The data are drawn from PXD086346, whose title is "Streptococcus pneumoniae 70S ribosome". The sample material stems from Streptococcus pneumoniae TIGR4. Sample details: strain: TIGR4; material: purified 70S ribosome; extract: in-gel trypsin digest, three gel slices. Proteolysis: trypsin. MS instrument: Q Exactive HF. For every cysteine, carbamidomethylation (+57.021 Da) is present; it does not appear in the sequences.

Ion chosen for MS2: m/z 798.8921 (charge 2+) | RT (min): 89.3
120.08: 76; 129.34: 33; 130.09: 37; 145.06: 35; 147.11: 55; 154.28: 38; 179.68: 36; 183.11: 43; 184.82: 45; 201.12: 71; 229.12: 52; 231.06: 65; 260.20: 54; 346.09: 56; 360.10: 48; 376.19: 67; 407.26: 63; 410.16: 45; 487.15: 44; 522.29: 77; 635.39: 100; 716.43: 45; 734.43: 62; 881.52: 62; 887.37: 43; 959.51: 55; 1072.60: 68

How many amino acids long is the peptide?
13 residues long.

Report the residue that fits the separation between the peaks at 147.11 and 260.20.
The gap is 113.09, which matches leucine or isoleucine (L/I), residue mass 113.08.

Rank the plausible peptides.
  IDDDEQFVLDFLK (very strong)

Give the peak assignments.
imm F at 120.08; y1-NH3 at 130.09; y1 at 147.11; a2 at 201.12; b2 at 229.12; internal DD at 231.06; y2 at 260.20; internal DDD at 346.09; internal DDE at 360.10; internal LDF at 376.19; y3 at 407.26; y4 at 522.29; y6-H2O at 716.43; y7 at 881.52